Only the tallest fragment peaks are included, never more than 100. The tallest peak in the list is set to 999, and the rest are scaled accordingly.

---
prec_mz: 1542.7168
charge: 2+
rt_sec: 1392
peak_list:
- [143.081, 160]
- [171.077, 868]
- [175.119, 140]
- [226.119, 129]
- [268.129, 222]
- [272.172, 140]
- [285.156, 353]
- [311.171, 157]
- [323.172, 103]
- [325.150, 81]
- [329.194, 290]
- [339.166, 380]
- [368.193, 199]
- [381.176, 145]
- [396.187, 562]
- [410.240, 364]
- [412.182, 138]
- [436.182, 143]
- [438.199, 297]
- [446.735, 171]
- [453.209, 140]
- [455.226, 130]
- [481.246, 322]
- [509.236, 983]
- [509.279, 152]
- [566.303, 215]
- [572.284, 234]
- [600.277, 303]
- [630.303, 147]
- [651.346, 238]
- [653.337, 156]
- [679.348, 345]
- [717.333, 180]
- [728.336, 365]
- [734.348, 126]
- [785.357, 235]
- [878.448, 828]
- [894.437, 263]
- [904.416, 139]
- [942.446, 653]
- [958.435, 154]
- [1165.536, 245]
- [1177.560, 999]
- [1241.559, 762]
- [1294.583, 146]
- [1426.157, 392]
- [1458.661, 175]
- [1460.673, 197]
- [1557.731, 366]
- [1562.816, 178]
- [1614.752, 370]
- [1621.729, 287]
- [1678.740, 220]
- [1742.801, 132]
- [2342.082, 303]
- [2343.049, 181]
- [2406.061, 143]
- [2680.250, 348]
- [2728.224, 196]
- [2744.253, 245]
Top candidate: GLP[Oxidation]GPP[Oxidation]GAP[Oxidation]GPQGFQGPPGEP[Oxidation]GEPGASGPM[Oxidation]GPR [very low, 35%]
Peak assignments: 1177.560 [y13-CH4SO]; 509.236 [int(P[Oxidation]GPP[Oxidation]GA)]; 878.448 [y10-CH4SO]; 1241.559 [y13]; 942.446 [y10]; 396.187 [int(P[Oxidation]GPQ)]; 339.166 [int(PP[Oxidation]GA)]; 1614.752 [y18-CH4SO]; 1557.731 [y17-CH4SO]; 2680.250 [y29-CH4SO]; 679.348 [b8]; 2342.082 [y25-CH4SO]; 600.277 [int(P[Oxidation]GPQGF)]; 438.199 [int(P[Oxidation]GPP[Oxidation]G)]; 329.194 [y3]; 1621.729 [y17]; 2744.253 [y29]; 651.346 [a8]; 268.129 [int(P[Oxidation]GP)]; 1678.740 [y18]; 566.303 [y6-CH4SO]; 1460.673 [y16-CH4SO]; 717.333 [y7]; 653.337 [y7-CH4SO]; 509.279 [y5-CH4SO]; 630.303 [y6]; 381.176 [int(P[Oxidation]GPP[Oxidation])]; 2406.061 [y25]; 175.119 [y1]; 453.209 [int(P[Oxidation]GPQG)]; 272.172 [y2]; 412.182 [int(P[Oxidation]GAP[Oxidation]G)]; 1742.801 [y19-CH4SO]; 226.119 [int(PGA)]; 323.172 [b4-H2O]; 325.150 [int(GPP[Oxidation]G)]

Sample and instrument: Sample origin: Equus caballus. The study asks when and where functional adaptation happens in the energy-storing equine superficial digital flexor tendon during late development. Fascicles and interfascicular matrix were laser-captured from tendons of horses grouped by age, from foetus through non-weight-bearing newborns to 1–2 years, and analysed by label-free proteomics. Recorded for this sample: material: superficial digital flexor tendon fascicles. The digesting enzyme was trypsin. Tandem mass spectra were obtained on Q Exactive.